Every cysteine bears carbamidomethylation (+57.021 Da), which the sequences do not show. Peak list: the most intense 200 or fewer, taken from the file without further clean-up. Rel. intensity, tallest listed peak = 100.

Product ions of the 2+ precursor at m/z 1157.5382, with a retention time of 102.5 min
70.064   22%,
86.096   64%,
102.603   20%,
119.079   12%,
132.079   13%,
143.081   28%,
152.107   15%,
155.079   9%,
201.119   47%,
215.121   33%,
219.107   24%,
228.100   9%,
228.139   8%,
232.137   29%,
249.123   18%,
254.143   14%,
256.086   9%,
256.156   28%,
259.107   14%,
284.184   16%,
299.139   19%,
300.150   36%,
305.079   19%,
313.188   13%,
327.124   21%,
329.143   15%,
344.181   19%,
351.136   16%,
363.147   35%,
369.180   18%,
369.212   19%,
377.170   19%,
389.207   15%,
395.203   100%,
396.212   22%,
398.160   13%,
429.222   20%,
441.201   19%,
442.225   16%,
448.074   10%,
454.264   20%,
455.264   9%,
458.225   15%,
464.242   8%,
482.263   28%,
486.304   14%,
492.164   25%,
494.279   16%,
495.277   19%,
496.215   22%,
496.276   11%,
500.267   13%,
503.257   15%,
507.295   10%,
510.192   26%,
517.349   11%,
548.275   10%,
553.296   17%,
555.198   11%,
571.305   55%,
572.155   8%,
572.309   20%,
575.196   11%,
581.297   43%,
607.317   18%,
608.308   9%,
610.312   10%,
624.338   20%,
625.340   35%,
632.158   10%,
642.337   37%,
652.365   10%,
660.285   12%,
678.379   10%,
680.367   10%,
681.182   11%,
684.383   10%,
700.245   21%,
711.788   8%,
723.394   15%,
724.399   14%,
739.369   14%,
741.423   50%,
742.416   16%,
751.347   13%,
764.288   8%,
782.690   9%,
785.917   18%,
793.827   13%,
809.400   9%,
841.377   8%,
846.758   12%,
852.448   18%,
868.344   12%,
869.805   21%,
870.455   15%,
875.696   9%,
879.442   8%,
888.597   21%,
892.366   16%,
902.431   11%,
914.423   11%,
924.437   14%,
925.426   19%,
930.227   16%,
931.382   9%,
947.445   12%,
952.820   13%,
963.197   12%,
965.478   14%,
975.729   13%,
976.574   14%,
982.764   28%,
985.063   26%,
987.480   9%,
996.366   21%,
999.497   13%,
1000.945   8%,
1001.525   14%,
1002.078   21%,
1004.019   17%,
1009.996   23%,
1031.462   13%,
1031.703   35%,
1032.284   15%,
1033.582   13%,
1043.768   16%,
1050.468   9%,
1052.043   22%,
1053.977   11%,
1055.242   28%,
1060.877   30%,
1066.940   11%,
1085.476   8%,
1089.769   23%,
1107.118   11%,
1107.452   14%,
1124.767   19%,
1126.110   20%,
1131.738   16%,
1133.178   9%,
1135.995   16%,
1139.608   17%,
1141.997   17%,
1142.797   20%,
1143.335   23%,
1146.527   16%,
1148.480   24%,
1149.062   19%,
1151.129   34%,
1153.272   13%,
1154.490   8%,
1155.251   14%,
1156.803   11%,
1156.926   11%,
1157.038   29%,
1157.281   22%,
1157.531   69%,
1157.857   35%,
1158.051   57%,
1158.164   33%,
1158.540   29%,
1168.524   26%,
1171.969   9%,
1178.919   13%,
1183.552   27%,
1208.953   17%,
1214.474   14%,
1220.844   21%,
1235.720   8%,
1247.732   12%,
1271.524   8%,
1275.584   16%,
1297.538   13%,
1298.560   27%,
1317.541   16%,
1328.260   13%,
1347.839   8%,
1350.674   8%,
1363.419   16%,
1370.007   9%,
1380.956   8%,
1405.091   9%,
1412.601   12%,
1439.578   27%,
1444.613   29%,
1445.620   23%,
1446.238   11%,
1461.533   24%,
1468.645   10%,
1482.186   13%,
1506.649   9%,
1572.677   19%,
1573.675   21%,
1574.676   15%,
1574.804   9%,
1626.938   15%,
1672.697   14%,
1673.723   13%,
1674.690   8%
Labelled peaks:
immonium L/I: 86.096
b2: 201.119
y2: 232.137
internal AAAV: 313.188
internal DAAA: 329.143
y3: 395.203
b5-H2O: 482.263
y4: 494.279
b5: 500.267
b6-H2O: 553.296
b6: 571.305
b6 iso1: 572.309
y5: 581.297
b7-H2O: 624.338
b7: 642.337
y6: 680.367
b8-H2O: 723.394
b8-H2O iso1: 724.399
b8: 741.423
y7: 809.400
b9-H2O: 852.448
b9: 870.455
y8: 924.437
b10-H2O: 999.497
y18^2+: 1000.945
precursor^2+: 1157.531
y10: 1168.524
y11: 1297.538
y12: 1444.613
y12 iso1: 1445.620
y13: 1573.675
y13 iso1: 1574.676
y14: 1672.697
Best hit: SLLDAAAVEFEDEDEVSVYGR
Conf.: high, 90%
PTMs: none
Elemental formula: C100H152N24O39
Precursor error: -1.3 ppm
Backbone bonds with an ion: 16 of 20
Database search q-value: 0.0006
From protein: A-type ATP synthase subunit E (atpE, I3R1C8)
Species: Haloferax mediterranei
Observed mass: 2313.062 Da
Residues whose order the peaks leave open: S1-L2, D4-A5, D12-E13, G20-R21

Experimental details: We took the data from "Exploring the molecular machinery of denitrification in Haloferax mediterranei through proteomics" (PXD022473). This sample is of Haloferax mediterranei ATCC 33500 origin. The sample: strain: R-4 (ATCC 33500); material: membrane fraction (detergent micelles); genotype: wild type; treatment: anaerobic with 50 mM nitrate (denitrifying); time: 6 days anaerobic incubation; medium: 20% salt water with 0.5% yeast extract; extract: Triton X-100 solubilised membrane proteins; method: reversed-phase peptide LC, positive ESI QTOF, Auto MS/MS. Digest: trypsin. The peptide ions were fragmented by CID.